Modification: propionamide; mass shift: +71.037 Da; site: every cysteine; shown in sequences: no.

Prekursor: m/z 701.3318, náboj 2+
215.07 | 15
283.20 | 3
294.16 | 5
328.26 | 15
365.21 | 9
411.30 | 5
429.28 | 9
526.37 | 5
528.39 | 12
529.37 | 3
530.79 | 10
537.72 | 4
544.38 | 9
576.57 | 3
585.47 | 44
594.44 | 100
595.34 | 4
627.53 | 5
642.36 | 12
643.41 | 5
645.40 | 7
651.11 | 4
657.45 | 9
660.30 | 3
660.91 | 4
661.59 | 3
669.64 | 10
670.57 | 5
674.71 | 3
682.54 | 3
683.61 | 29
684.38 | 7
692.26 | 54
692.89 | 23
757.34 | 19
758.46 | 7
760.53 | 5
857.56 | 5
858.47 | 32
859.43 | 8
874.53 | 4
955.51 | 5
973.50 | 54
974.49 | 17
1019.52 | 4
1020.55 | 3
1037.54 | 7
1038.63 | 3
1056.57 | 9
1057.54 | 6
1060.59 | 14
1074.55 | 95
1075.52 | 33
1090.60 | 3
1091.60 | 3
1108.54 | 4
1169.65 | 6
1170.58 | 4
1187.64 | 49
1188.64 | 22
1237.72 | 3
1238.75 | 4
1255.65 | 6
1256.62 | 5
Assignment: TLLTDTDNYAM(ox)K (99%)
Mods: oxidation on M11
Calculated mass: 1400.6493 Da
Mass error: -0.2 ppm
Matched intensity: 82%
Bond coverage: 10 of 11
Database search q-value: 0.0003
From protein: Cell surface protein cwp84 (cwp84, Q183M1)
Organism: Clostridioides difficile
Order not fixed by the main ion series: T1-L2
Identified fragments:
215.07,b2
294.16,y2
328.26,b3
365.21,y3
411.30,b4-18
429.28,b4
526.37,b5-18
528.39,y4
529.37,y4 iso1
544.38,b5
585.47,y10-18^2
594.44,y10^2
627.53,b6-18
642.36,y5
643.41,y5 iso1
645.40,b6
692.26,precursor-18^2
757.34,y6
758.46,y6 iso1
760.53,b7
857.56,b8-17
858.47,y7
859.43,y7 iso1
874.53,b8
955.51,y8-18
973.50,y8
974.49,y8 iso1
1019.52,b9-18
1037.54,b9
1038.63,b9 iso1
1056.57,y9-18
1074.55,y9
1075.52,y9 iso1
1090.60,b10-18
1108.54,b10
1169.65,y10-18
1187.64,y10
1188.64,y10 iso1
1237.72,b11-18
1255.65,b11
1256.62,b11 iso1

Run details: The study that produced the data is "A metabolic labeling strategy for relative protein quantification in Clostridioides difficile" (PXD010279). Species of origin: Clostridioides difficile 630. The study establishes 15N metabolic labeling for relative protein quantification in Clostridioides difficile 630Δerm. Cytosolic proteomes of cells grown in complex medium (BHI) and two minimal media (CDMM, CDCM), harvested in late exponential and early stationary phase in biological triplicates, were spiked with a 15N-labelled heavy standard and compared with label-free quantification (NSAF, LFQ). Conditions of this sample: strain: 630Δerm; material: cells; extract: cytosolic protein fraction; medium: brain heart infusion (BHI) complex medium; time: late exponential phase; internal standard: 15N-labelled cells grown on 15N-CDCM. Cleaved with trypsin. The measurements used LTQ Orbitrap Velos as the mass spectrometer and CID for fragmentation. MS2 resolution: low (0.5 m/z tolerance).